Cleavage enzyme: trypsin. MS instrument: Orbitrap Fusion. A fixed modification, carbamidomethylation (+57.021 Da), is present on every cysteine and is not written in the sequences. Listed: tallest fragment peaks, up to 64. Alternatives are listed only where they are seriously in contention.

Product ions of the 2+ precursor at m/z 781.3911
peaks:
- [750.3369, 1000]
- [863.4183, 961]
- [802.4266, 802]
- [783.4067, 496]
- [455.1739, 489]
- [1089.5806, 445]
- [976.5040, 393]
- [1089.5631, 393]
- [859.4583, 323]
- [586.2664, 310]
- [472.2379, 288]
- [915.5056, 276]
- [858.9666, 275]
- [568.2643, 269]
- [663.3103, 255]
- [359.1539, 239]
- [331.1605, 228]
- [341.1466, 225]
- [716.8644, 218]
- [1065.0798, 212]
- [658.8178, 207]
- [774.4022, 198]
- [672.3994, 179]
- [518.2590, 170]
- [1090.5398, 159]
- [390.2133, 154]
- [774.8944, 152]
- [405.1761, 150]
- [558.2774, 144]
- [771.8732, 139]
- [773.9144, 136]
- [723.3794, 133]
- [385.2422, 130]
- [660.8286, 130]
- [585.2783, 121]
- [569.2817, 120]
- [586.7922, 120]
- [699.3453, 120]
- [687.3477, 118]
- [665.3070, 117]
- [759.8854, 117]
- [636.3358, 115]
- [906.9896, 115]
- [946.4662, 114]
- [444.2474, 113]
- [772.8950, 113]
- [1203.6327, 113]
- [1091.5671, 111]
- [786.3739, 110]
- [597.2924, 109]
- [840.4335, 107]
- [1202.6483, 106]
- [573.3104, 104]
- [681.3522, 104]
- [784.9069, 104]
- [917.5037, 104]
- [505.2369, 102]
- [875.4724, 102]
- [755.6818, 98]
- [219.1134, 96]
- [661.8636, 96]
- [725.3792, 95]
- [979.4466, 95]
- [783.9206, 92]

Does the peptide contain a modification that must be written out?
Yes. To be listed: deamidation on N3.

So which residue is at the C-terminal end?
It is lysine (K).

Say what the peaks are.
390.2133 y3 +GWK | 505.2369 y4 +D | 663.3103 y6 +SA | 750.3369 y7 +S | 863.4183 y8 +L | 976.5040 y9 +L | 1089.5806 y10 +L | 716.8644 y13++ +LN[+0.9840]D | 586.2664 b5 | 699.3453 b6 +L | 455.1739 b4-H2O | 568.2643 b5-H2O

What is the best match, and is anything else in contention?
ELN[+0.9840]DLLLSSADGWK
Estimated probability: 0.95
Next best: none

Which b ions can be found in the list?
b5 and b6.

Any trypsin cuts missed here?
It has none.

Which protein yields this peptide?
DUF4302 domain-containing protein (SAMN02927916_2060, A0ABY0LR07, Flavobacterium anhuiense), residues 45 to 58; number of other genes with the same peptide: 1.

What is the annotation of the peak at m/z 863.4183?
m/z 863.4183 represents y8, namely the last 8 residues (LSSADGWK), charge 1+.